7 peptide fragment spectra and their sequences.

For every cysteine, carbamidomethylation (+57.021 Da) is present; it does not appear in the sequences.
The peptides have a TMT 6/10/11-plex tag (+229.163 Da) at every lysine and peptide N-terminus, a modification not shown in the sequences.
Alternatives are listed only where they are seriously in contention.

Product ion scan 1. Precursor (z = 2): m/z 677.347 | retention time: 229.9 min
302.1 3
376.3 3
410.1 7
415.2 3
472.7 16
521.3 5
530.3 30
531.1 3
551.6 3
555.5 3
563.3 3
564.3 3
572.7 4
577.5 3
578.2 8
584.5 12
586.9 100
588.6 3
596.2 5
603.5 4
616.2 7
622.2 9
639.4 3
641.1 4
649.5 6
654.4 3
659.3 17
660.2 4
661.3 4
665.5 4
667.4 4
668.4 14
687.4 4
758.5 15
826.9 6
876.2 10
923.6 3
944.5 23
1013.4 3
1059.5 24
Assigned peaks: y3 at 410.1 | y4-H2O at 578.2 | y4 at 596.2 | a4 at 659.3 | y5 at 667.4 | precursor-H2O²⁺ at 668.4 | b4 at 687.4 | b5 at 758.5 | b6 at 944.5 | b7 at 1059.5
Putative peptide: DLTQAWDLY
Chance of being right: 0.99

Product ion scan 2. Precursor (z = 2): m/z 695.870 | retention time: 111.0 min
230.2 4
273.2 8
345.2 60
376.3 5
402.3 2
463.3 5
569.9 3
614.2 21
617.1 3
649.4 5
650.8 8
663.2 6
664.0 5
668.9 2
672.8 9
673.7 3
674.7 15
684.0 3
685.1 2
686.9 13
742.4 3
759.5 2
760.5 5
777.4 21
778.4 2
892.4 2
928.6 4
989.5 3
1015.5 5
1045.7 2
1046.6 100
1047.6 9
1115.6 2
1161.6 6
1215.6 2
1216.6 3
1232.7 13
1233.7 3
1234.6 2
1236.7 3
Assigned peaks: b1 at 345.2 | y1 at 376.3 | b2 at 402.3 | y2 at 463.3 | b4 at 614.2 | y3 at 649.4 | precursor-H2O²⁺ at 686.9 | b5 at 742.4 | y4-H2O at 759.5 | y4-NH3 at 760.5 | y4 at 777.4 | y4 13C at 778.4 | y5 at 892.4 | b6 at 928.6 | y6 at 989.5 | b7 at 1015.5 | y7 at 1046.6 | y7 13C at 1047.6
Putative peptide: N[+0.9840]GPDQWSK
Chance of being right: 0.99

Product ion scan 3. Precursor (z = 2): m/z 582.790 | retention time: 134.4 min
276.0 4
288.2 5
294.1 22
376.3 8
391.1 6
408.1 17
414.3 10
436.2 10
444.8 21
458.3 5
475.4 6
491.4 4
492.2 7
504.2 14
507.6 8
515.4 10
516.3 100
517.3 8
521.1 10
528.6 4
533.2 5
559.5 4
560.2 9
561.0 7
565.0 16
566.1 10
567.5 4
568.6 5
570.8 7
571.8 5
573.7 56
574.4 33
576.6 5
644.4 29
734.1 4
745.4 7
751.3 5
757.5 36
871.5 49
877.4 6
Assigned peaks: y2-H2O at 276.0 | y2 at 294.1 | y3-NH3 at 391.1 | y3 at 408.1 | b2 at 414.3 | y4-NH3 at 504.2 | b3 at 515.4 | y4 at 521.1 | precursor-H2O²⁺ at 573.7 | b4 at 644.4 | y6 at 751.3 | b5 at 757.5 | b6 at 871.5
Putative peptide: IATELNCD
Chance of being right: 0.99

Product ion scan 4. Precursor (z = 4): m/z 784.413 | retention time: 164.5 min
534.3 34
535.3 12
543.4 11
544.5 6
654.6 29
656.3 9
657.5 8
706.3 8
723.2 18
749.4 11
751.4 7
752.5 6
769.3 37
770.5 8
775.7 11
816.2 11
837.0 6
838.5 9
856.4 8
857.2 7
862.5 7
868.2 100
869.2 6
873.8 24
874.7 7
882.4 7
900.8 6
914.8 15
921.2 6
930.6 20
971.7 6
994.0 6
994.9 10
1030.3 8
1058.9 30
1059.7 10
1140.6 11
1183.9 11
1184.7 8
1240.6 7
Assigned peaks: y4 at 534.3 | y4 13C at 535.3 | b3 at 543.4 | y9²⁺ at 654.6 | b4 at 656.3 | y10²⁺ at 723.2 | b5-H2O at 751.4 | b5 at 769.3 | b5 13C at 770.5 | y12²⁺ at 816.2 | b14-H2O²⁺ at 837.0 | b6-H2O at 838.5 | b6 at 856.4 | b20³⁺ at 868.2 | y13²⁺ at 873.8 | b15²⁺ at 914.8 | y15²⁺ at 994.9 | y16²⁺ at 1030.3 | y17²⁺ at 1058.9 | y19²⁺ at 1183.9
Putative peptide: ANQILSYGAELDADHPGFKDPVYR
Chance of being right: 0.99

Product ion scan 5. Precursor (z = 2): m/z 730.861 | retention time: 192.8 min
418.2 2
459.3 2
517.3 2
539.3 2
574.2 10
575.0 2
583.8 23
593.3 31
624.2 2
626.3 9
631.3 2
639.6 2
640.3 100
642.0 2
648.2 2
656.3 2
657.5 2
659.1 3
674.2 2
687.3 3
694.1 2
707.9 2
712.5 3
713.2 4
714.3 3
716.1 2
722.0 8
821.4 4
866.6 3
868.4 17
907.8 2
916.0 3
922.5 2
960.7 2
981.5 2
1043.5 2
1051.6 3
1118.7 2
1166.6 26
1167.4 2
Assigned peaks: b3 at 593.3 | y5 at 640.3 | precursor-H2O²⁺ at 722.0 | b5 at 821.4 | y7 at 868.4 | b6 at 922.5 | b7 at 1051.6 | b8 at 1166.6 | b8 13C at 1167.4
Putative peptide: TYVPMTEDIY
Chance of being right: 0.99

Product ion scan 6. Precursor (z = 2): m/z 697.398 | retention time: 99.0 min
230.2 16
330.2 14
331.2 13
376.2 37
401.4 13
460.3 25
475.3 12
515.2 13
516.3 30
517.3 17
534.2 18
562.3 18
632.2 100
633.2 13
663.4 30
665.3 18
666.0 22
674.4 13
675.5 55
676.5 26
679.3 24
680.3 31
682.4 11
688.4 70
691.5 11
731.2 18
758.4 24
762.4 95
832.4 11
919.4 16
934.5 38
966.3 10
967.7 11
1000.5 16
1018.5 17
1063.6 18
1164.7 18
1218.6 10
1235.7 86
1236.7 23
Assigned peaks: b1 at 331.2 | y1 at 376.2 | b2 at 460.3 | y2 at 475.3 | b3 at 517.3 | y3 at 562.3 | b4 at 632.2 | b4 13C at 633.2 | y4 at 663.4 | precursor-H2O²⁺ at 688.4 | b5 at 731.2 | y5 at 762.4 | b6 at 832.4 | b7 at 919.4 | y7 at 934.5 | b8-H2O at 1000.5 | b8 at 1018.5 | y8 at 1063.6
Putative peptide: TEGDVTSVK
Chance of being right: 0.99

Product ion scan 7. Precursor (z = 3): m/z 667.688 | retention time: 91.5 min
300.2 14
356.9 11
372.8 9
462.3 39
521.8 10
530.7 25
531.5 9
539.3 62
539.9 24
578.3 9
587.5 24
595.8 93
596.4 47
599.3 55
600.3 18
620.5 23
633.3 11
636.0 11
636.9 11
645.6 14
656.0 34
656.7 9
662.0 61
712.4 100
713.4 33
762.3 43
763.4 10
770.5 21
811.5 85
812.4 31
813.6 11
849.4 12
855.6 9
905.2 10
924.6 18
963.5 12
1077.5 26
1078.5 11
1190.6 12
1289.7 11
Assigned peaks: y5²⁺ at 300.2 | y6²⁺ at 356.9 | y4 at 462.3 | b9-H2O²⁺ or b9-NH3²⁺ at 530.7 | b9²⁺ at 539.3 | b10²⁺ at 595.8 | y5 at 599.3 | y5 13C at 600.3 | y11²⁺ at 620.5 | b5 at 633.3 | b11²⁺ at 645.6 | precursor-H2O³⁺ at 662.0 | y6 at 712.4 | y6 13C at 713.4 | b6 at 762.3 | b6 13C at 763.4 | b13²⁺ at 770.5 | y7 at 811.5 | y7 13C at 812.4 | b7 at 849.4 | b15-H2O²⁺ at 855.6 | b16-H2O²⁺ at 905.2 | y8 at 924.6 | b8 at 963.5 | b9 at 1077.5 | b9 13C at 1078.5 | b10 at 1190.6 | b11 at 1289.7
Putative peptide: TSGGTESNNLVIHSTVR
Chance of being right: 0.99

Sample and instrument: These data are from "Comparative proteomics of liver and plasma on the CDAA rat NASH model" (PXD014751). The sample originates from Rattus norvegicus. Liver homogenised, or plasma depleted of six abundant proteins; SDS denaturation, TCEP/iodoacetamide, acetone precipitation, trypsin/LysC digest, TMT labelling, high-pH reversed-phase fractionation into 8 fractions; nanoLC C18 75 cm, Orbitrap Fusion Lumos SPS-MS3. The sample: strain: Han Wistar (RjHan:WI); time: 12 weeks on diet; diet: CDAA and CSAA animals mixed in one TMT plex. Proteins were proteolysed with trypsin. These are CID spectra acquired on Orbitrap Fusion Lumos. Fragment masses are of low resolution, good to about 0.5 m/z.